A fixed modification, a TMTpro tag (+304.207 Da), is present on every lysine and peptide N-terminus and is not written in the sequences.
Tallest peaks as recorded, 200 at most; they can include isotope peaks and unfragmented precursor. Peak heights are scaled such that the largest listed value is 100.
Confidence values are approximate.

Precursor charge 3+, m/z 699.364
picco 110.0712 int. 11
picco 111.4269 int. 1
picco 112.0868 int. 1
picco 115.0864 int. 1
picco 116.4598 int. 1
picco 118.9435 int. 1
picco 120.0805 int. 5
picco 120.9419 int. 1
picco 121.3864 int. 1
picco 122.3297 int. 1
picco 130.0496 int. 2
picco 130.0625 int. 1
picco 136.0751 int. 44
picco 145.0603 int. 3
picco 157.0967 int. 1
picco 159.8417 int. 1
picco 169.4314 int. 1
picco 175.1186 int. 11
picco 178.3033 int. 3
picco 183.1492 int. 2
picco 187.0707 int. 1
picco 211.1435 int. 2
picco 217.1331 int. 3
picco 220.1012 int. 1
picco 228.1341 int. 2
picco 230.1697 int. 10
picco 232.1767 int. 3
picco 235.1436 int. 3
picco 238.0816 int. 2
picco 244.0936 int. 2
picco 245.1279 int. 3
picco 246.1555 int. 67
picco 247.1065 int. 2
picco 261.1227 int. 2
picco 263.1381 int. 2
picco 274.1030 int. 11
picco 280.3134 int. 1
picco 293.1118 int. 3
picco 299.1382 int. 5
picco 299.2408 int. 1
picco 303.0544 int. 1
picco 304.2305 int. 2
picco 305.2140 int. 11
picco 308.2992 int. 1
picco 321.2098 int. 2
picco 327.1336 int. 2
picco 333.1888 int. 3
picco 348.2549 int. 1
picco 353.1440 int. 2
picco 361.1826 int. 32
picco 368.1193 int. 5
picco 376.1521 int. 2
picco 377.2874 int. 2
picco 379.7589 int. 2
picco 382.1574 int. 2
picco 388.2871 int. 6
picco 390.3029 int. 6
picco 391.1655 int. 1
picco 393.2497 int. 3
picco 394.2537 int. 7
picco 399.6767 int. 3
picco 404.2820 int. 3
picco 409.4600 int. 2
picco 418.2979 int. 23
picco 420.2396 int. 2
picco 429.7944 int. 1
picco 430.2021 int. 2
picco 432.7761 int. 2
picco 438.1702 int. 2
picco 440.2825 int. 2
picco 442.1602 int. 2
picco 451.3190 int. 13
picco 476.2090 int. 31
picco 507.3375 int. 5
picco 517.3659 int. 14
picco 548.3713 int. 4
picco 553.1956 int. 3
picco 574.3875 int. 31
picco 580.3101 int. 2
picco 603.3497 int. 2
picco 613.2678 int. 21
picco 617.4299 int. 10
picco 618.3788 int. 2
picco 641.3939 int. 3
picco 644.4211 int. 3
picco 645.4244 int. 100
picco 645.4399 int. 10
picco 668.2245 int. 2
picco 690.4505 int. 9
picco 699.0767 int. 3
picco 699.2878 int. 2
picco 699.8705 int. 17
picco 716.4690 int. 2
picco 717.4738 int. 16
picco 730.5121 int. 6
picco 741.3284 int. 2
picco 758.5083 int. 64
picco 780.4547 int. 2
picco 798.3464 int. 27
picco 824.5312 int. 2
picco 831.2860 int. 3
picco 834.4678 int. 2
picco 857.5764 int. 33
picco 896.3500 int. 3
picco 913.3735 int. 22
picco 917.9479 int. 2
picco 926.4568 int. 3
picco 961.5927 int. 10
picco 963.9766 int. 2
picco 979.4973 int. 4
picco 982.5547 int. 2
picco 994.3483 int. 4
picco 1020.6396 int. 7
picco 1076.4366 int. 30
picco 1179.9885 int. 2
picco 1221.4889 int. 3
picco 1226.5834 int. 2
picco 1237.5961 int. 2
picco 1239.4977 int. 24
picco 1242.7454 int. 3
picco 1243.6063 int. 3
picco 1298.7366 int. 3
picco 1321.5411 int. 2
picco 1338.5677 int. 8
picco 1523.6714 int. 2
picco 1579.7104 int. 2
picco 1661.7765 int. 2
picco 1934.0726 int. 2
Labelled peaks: immonium H = 110.0712, immonium R-NH3 = 112.0868, immonium Y = 136.0751, int VG = 157.0967, y1 = 175.1186, int DA = 187.0707, int VGA = 228.1341, int VY-CO = 235.1436, y2 = 246.1555, int VY = 263.1381, int YY-CO = 299.1382, cleaved tag = 305.2140, int YY = 327.1336, y3 = 361.1826, int HN[+0.9840]D = 368.1193, a1 = 390.3029, y7-NH3++ = 391.1655, y7++ = 399.6767, b1 = 418.2979, int DGQH = 438.1702, int YYD = 442.1602, y4 = 476.2090, b2 = 517.3659, b3 = 574.3875, y5 = 613.2678, a4 = 617.4299, b4 = 645.4244, a5 = 730.5121, y6 = 741.3284, b5 = 758.5083, y7 = 798.3464, b6 = 857.5764, y8-NH3 = 896.3500, y8 = 913.3735, b7 = 1020.6396, y9 = 1076.4366, y10-H2O = 1221.4889, y10 = 1239.4977, b9 = 1298.7366, y11-NH3 = 1321.5411, y11 = 1338.5677, y14 = 1579.7104
Top hit: LVGAIVYYDGQHN[+0.9840]DAR (confidence 0.99)
Modifications: deamidation on N13
Intensity explained: 71%
Bonds covered: 15 of 15
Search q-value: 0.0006
From protein: Glycerol-3-phosphate dehydrogenase, mitochondrial (Gpd2, Q64521)
Taxon: Mus musculus
Order not shown by the fragments: none

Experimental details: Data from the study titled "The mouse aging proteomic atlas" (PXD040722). The origin of the sample is Mus musculus. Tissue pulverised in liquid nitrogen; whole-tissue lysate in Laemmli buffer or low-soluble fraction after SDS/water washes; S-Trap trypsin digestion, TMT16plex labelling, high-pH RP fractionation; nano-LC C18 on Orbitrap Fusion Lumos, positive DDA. The sample: strain: C57BL/6J; genotype: wild type; mixed in run: ages 6, 15, 24 and 30 months. Digestion enzyme: trypsin. MS instrument: Orbitrap Fusion Lumos.